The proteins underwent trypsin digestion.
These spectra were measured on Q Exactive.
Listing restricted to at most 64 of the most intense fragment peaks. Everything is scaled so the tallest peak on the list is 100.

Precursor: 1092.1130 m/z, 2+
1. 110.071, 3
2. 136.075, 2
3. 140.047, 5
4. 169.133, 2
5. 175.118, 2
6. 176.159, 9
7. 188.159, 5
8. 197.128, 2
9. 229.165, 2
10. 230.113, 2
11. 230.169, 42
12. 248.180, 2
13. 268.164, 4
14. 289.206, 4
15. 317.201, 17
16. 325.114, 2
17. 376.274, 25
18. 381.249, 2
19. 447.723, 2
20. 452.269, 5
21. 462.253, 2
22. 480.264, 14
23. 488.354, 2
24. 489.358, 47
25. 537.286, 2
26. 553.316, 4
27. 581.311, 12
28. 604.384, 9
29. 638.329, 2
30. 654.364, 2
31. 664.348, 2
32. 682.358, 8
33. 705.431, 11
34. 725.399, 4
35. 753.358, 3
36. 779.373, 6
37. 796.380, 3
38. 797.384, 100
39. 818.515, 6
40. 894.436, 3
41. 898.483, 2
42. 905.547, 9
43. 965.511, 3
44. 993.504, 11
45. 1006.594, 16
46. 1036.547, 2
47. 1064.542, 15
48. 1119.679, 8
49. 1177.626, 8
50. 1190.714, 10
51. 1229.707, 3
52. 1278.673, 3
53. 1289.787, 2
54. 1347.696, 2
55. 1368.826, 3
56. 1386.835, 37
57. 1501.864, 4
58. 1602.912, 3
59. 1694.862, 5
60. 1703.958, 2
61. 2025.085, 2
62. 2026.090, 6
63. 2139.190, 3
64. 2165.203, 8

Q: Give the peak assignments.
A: 376.274 [y1]; 489.358 [y2]; 604.384 [y3]; 705.431 [y4]; 818.515 [y5]; 905.547 [y6]; 1006.594 [y7]; 1119.679 [y8]; 1190.714 [y9]; 1289.787 [y10]; 1386.835 [y11]; 1501.864 [y12]; 1602.912 [y13]; 1703.958 [y14]; 317.201 [b1]; 480.264 [b2]; 581.311 [b3]; 682.358 [b4]; 797.384 [b5]; 894.436 [b6]; 993.504 [b7]; 1064.542 [b8]; 1177.626 [b9]; 1278.673 [b10]; 1694.862 [b14]; 1368.826 [y11-H2O]; 462.253 [b2-H2O]; 664.348 [b4-H2O]; 779.373 [b5-H2O]; 1347.696 [b11-H2O]; 289.206 [a1]; 452.269 [a2]; 553.316 [a3]; 654.364 [a4]; 965.511 [a7]; 1036.547 [a8]; 169.133 [int(PV-CO)]; 197.128 [int(PV)]; 268.164 [int(PVA)]; 381.249 [int(PVAI)]; 136.075 [imm. Y]; 230.169 [cleaved tag]

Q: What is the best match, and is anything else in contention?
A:
- [TMT6plex]-SYTTDPVAITSLTDLK[TMT6plex] [0.99]

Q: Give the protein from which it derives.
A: Ferric-chelate reductase 1 (NEMVEDRAFT_v1g215272, A7SP71), residues 533 to 548.

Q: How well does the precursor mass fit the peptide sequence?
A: Error in ppm: -1.1 (calculated m/z 1092.1142).

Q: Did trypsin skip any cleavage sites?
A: No site was missed.

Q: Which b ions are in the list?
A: b1, b2, b3, b4, b5, b6, b7, b8, b9, b10 and b14.